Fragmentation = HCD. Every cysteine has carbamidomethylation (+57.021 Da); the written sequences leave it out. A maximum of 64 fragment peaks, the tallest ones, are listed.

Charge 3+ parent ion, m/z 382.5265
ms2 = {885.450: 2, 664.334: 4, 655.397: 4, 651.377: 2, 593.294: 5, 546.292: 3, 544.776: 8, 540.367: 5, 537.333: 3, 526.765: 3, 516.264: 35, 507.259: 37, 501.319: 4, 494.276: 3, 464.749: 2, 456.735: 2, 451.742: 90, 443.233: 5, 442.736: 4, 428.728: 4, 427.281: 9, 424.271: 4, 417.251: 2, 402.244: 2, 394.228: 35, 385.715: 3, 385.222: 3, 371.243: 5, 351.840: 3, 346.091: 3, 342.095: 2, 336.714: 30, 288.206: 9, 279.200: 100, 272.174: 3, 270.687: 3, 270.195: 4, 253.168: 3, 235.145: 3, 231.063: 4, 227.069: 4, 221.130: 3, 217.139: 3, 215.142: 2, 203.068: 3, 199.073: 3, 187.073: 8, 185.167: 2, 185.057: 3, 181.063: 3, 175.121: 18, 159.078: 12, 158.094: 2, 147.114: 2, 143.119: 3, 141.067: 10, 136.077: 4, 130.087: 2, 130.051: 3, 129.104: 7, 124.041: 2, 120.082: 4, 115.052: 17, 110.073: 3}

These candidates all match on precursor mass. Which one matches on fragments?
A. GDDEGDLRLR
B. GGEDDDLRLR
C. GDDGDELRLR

(B)

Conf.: confident, 99%
Assignments: 279.200 y4^2+; 451.742 y7^2+; 507.259 y8-18^2+; 394.228 y6^2+; 516.264 y8^2+; 336.714 y5^2+; 175.121 y1; 115.052 b2; 159.078 int(GE-28); 288.206 y2; 427.281 y3-17; 187.073 int(GE); 544.776 y9^2+; 540.367 y4-17; 443.233 y7-17^2+; 655.397 y5-17; 442.736 y7-18^2+; 231.063 int(DD); 270.195 y2-18; 346.091 int(DDD); 385.222 y6-18^2+; 203.068 int(DD-28); 385.715 y6-17^2+; 270.687 y4-17^2+; 158.094 y1-17; 885.450 y7-17